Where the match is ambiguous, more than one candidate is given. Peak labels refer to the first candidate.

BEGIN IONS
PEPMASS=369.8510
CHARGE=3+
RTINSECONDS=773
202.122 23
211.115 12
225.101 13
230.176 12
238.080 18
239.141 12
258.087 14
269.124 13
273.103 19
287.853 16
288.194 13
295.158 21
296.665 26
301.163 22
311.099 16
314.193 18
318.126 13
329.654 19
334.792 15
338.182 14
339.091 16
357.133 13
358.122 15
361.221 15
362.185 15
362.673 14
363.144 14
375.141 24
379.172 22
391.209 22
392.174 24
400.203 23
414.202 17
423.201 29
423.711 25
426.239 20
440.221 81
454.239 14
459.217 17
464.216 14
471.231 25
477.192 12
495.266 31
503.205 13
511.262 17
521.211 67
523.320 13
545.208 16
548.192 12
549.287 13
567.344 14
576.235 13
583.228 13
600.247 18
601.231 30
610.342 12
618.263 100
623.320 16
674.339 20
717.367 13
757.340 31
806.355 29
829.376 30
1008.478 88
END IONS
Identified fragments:
318.126	y2-NH3
375.141	y3-NH3
379.172	y6-NH3++
391.209	int. YAR
392.174	y3
414.202	y7-H2O++
423.201	y7++
440.221	int. RPEG
454.239	int. ARPE
503.205	y4-H2O
521.211	y4
600.247	y5-H2O
601.231	y5-NH3
618.263	y5
757.340	y6-NH3
1008.478	y8
Suggested sequence: VYARPEGC(+57.02)R
Conf.: 0.99
Runners-up: -
Modifications: carbamidomethylation on C8
Error: +1.9 ppm
Backbone bonds with an ion: 5 of 8
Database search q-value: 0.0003
From protein: Stalk cross-band protein StpB (stpB, A0A0H3CAY8)
Species: Caulobacter vibrioides
Measured neutral mass: 1106.531 Da
Order taken from the database: A3-R4, G7-R9

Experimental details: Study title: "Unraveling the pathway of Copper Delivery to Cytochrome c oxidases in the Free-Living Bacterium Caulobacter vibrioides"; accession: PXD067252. The origin of the sample is Caulobacter vibrioides NA1000. The sample: strain: NA1000; material: whole cells. Proteolytic enzyme: trypsin. Instrument for these spectra: timsTOF Pro.